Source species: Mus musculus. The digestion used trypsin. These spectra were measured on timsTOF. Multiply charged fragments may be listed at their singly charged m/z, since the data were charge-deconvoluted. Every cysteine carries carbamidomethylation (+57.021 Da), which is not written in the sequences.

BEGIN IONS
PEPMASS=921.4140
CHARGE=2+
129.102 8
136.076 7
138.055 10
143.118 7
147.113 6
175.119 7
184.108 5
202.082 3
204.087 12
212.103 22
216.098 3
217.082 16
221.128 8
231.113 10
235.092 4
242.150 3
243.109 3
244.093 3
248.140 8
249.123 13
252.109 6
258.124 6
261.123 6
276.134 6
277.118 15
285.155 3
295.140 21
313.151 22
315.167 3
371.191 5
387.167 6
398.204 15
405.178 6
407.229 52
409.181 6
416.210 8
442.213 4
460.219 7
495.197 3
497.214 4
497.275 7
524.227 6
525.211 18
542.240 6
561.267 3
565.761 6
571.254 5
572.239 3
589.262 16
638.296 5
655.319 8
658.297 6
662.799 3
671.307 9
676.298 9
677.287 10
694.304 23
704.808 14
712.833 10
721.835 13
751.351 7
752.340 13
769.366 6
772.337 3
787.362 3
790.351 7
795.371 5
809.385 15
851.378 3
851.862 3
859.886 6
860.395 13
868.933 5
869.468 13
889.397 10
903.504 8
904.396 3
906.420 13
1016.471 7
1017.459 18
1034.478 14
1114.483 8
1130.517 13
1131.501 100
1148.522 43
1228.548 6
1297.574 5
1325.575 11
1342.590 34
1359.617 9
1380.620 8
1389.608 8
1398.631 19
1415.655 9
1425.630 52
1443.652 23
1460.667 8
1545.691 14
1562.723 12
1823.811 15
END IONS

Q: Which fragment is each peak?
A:
  235.09 y2 +ES
  694.30 y6
  276.13 b2 +QF
  405.18 b3 +E
  542.24 b4 +H
  655.32 b5 +L
  769.37 b6 +N
  906.42 b7 +H
  1034.48 b8 +Q
  1148.52 b9 +N
  1359.62 b11 +PN
  1460.67 b12 +T
  217.08 y2-H2O
  676.30 y6-H2O
  258.12 b2-H2O
  387.17 b3-H2O
  524.23 b4-H2O
  525.21 b4-NH3
  638.30 b5-NH3
  751.35 b6-H2O
  752.34 b6-NH3
  889.40 b7-NH3
  1016.47 b8-H2O
  1017.46 b8-NH3
  1130.52 b9-H2O
  1131.50 b9-NH3
  565.76 b9-H2O++
  1228.55 b10-NH3
  1342.59 b11-NH3
  671.31 b11-H2O++
  721.84 b12-H2O++
  795.37 b13-H2O++
  859.89 b14-H2O++
  248.14 a2
  184.11 internal NP-CO
  212.10 internal NP
  216.10 internal NT
  221.13 internal TF-CO
  231.11 internal TF-H2O
  243.11 internal QN
  249.12 internal TF
  252.11 internal NH
  277.12 internal FE
  295.14 internal PNT-H2O
  313.15 internal PNT
  460.22 internal PNTF
  589.26 internal PNTFE

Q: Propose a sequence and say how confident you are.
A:
1. QFEHLNHQNPNTFES: 0.99

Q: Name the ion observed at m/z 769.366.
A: It is b6 at m/z 769.366: the first 6 residues (QFEHLN), charge 1+.